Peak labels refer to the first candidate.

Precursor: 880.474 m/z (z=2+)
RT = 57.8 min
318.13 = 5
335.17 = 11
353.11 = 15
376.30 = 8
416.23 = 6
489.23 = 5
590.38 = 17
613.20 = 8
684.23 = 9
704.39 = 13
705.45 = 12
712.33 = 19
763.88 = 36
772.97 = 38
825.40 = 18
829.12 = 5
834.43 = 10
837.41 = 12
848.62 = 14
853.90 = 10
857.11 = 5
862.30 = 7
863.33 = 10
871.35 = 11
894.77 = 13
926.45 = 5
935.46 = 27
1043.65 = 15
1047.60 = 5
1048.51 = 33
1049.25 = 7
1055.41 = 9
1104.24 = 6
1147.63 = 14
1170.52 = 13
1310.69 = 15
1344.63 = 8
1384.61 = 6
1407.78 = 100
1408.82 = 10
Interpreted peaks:
- y1, 376.30
- y2, 489.23
- y3, 590.38
- y5, 834.43
- y6, 935.46
- y7, 1048.51
- y8, 1147.63
- y9, 1310.69
- y10, 1407.78
- y10^2, 704.39
- y11^2, 772.97
- y12^2, 837.41
- b3, 353.11
- b5, 613.20
- b6, 712.33
- b7, 825.40
- b8, 926.45
- b9, 1055.41
- b10, 1170.52
- b12, 1384.61
- y11-H2O^2, 763.88
- b3-H2O, 335.17
- precursor-H2O^2, 871.35
- y10+i, 1408.82
Peptide matches:
#1 SQHPYVLTEDTLK(+229.16) (99%)
Elemental formula: C76[13C]4H127N18[15N]O25 | Monoisotopic mass: 1758.9355 Da | Matched intensity: 77% | Bond coverage: 12 of 12 | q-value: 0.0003 | From protein: Collagen alpha-3(VI) chain (COL6A3, P12111) | Protein positions: 1919-1931 | Organism: Homo sapiens | Residues whose order the peaks leave open: none

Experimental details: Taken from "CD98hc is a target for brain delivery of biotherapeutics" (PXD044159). The sample was taken from Homo sapiens. Enzyme: trypsin. MS/MS on Orbitrap Fusion, fragmentation by CID. Fragments were measured at unit resolution, so match them within 0.5 m/z.